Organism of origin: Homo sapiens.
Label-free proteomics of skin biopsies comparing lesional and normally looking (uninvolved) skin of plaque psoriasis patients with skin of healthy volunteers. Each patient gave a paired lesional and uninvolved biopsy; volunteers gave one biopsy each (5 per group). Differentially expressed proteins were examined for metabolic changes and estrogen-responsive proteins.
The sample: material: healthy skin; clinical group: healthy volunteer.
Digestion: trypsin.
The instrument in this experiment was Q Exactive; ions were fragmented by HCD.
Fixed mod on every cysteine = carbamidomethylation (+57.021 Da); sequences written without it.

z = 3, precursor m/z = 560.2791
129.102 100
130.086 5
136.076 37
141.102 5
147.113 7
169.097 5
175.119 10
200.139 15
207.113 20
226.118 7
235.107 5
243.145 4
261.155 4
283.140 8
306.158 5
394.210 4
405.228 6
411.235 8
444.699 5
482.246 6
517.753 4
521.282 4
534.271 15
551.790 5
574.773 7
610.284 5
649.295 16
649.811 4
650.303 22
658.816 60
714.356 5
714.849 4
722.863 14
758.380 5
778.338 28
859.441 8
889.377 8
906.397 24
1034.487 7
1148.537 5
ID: YAKPANKQEDEVMR
Chance of being right: 0.99
Modifications: none; Calculated mass: 1677.8145 Da; Precursor mass error: +0.6 ppm; Cleavages seen: 13 of 13; Protein's organism: Homo sapiens; Observed mass: 1677.815 Da; Stretches of unproven order: none
Fragment matches: Y immonium (136.076), internal-PA-28 (141.102), internal-PA (169.097), y1 (175.119), internal-AK (200.139), a2 (207.113), b2 (235.107), internal-NK (243.145), internal-PAN (283.140), y2 (306.158), y3 (405.228), internal-KPAN (411.235), y7-18^2 (444.699), y12^3 (482.246), y8^2 (517.753), y4 (534.271), y9^2 (574.773), y10^2 (610.284), y5 (649.295), y11-18^2 (649.811), y11-17^2 (650.303), y11^2 (658.816), y12-17^2 (714.356), y12^2 (722.863), y13^2 (758.380), y6 (778.338), y7-17 (889.377), y7 (906.397), y8 (1034.487), y9 (1148.537)